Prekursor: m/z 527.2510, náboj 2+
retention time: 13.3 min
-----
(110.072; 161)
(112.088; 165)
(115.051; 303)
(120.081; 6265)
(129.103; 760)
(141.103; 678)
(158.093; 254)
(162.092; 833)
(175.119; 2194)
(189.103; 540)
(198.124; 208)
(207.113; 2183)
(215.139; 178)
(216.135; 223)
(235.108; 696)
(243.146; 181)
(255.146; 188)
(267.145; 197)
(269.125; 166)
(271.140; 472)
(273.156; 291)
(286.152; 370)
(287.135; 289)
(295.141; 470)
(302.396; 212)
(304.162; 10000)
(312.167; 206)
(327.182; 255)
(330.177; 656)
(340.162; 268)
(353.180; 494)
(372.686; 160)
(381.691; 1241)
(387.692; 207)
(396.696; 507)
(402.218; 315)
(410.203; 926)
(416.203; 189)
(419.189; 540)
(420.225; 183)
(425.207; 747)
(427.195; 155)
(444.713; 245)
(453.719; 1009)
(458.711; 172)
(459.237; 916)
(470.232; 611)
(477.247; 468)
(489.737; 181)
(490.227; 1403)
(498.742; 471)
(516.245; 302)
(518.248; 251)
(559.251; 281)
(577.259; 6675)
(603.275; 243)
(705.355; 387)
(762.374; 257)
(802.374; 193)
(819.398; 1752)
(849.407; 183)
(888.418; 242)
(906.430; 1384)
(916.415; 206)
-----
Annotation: 175.12 = y(1) | 304.16 = y(2) | 419.19 = y(3) | 490.23 = y(4) | 577.26 = y(5) | 819.40 = y(6) | 410.20 = y(6) 2+ | 906.43 = y(7) | 453.72 = y(7) 2+ | 235.11 = b(2) | 477.25 = b(3) | 158.09 = y(1)-NH3 | 286.15 = y(2)-H2O | 287.14 = y(2)-NH3 | 559.25 = y(5)-H2O | 802.37 = y(6)-NH3 | 888.42 = y(7)-H2O | 444.71 = y(7)-H2O 2+ | 459.24 = b(3)-H2O | 207.11 = a(2) | 518.25 = parent-H2O 2+ | 312.17 = internal-SK[GG]-H2O | 330.18 = internal-SK[GG] | 516.25 = internal-K[GG]SAD | 112.09 = imm R-NH3 | 120.08 = imm F
Best match: FSK[GG]SADER
ID confidence: confident, 99%
Modifications: a diglycine remnant of ubiquitin on K3; Calculated mass: 1052.4887 Da; Error: -1.2 ppm; Matched intensity: 75%; Bonds covered: 7 of 7; Taxon: Homo sapiens; Precursor neutral mass: 1052.487 Da; Residues the ladder does not order: none

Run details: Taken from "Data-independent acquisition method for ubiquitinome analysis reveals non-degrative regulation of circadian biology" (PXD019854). The origin of the sample is Homo sapiens. Lysis in SDC buffer, reduction/alkylation, trypsin/LysC digestion; basic reversed-phase fractionation into 96 fractions concatenated into pools; K-ε-GG antibody diGly enrichment; nanoLC (50 cm C18) on Q Exactive HF-X, DDA Top12 HCD for library. Conditions of this sample: strain: U2OS; material: cells; treatment: MG132 (proteasome inhibitor); dose: 10 µM; time: 4 h; medium: DMEM with 10% fetal bovine serum; extract: diGly (K-ε-GG) antibody enrichment; fraction: pool P1. Digested with trypsin. Frag. method: HCD.